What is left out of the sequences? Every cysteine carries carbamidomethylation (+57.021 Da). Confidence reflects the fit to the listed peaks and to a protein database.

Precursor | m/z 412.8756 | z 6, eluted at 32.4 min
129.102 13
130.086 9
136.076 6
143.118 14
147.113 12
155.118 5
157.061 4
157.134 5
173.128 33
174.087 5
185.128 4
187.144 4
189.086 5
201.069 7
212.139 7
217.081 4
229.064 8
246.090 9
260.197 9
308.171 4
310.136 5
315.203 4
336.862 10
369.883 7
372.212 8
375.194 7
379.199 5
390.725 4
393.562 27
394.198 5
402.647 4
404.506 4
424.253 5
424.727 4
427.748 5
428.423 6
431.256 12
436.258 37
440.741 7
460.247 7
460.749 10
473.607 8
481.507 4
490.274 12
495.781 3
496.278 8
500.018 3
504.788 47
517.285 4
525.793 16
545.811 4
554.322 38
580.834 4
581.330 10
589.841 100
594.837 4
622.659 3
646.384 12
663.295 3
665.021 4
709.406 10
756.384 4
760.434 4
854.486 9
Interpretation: MNSEARSCTGSLAVHPRSRDIK, 90%
Modified residues: only the fixed ones; Calculated monoisotopic mass: 2471.2122 Da; Bond coverage: 8 of 21; Protein: ATP-binding cassette sub-family F member 2 (LOC113499837, A0A7E5W7J7); Location: 63-84; Organism: Trichoplusia ni; Precursor neutral mass: 2471.210 Da
Interpreted peaks:
147.113  y1
260.197  y2
436.258  y7^2
504.788  y8^2
336.862  y8^3
554.322  y9^2
369.883  y9^3
589.841  y10^2
393.562  y10^3
646.384  y11^2
431.256  y11^3
246.090  b2
129.102  y1-H2O
130.086  y1-NH3
854.486  y7-NH3
427.748  y7-NH3^2
495.781  y8-H2O^2
496.278  y8-NH3^2
545.811  y9-NH3^2
580.834  y10-H2O^2
581.330  y10-NH3^2
709.406  y13-H2O^2
229.064  b2-NH3
157.134  internal-LA-CO
185.128  internal-LA
189.086  internal-SE-CO
217.081  internal-SE
308.171  internal-AVH

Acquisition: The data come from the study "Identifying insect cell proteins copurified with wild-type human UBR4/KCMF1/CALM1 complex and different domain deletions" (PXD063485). Sample source (organism): Trichoplusia ni. The sample: strain: High Five cells; material: purified recombinant human UBR4/KCMF1/CALM1 complex with copurified insect proteins; extract: HisTrap affinity and size-exclusion purification. For digestion, trypsin was used. MS2 spectra: HCD, acquired on Orbitrap Exploris 480.